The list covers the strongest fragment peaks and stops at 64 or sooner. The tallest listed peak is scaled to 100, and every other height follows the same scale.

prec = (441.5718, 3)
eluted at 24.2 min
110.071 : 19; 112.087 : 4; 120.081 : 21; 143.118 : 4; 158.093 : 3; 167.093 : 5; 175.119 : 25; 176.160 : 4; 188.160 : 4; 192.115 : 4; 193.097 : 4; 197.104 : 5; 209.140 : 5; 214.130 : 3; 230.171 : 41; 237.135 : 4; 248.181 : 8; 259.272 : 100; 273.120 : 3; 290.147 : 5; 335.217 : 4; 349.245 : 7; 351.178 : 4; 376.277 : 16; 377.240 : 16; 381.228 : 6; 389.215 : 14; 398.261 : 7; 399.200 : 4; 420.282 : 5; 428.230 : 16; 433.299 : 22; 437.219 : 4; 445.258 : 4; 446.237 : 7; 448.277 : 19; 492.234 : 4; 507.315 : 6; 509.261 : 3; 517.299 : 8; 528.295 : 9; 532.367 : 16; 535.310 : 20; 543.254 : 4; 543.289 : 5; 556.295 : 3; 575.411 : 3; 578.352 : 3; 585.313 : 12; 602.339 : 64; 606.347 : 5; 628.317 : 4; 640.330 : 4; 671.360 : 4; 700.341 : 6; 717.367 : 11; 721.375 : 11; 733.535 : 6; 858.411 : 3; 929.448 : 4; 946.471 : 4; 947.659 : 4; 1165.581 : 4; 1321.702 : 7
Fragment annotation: 112.09 (immonium R-NH3), 120.08 (immonium F), 158.09 (y(1)-NH3), 175.12 (y(1)), 214.13 (int. GR), 230.17 (intact tag), 273.12 (y(2)-NH3), 290.15 (y(2)), 349.25 (a(1)), 377.24 (b(1)), 389.22 (y(3)), 420.28 (a(2)), 428.23 (int. DGRV), 448.28 (b(2)), 507.32 (a(3)), 517.30 (b(3)-H2O), 528.30 (y(4)-NH3), 535.31 (b(3)), 578.35 (a(4)), 585.31 (y(5)-NH3), 602.34 (y(5)), 606.35 (b(4)), 700.34 (y(6)-NH3), 717.37 (y(6)), 721.38 (b(5)), 858.41 (y(8)-NH3), 929.45 (y(9)-NH3), 946.47 (y(9))
Candidate sequences:
  [TMT6plex]-FASADGRVDR 99%
Mass error: -0.4 ppm | Explained intensity: 52% | Backbone bonds with an ion: 8 of 9 | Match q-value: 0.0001 | Protein's organism: Bacillus subtilis | Order not shown by the fragments: G6-R7

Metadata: The sample under study is from Bacillus subtilis PY79. The sample: strain: PY79; material: mature spores; extract: high pH reversed-phase peptide fraction; fraction: 3. The sample was digested using trypsin. Measured on Orbitrap Fusion.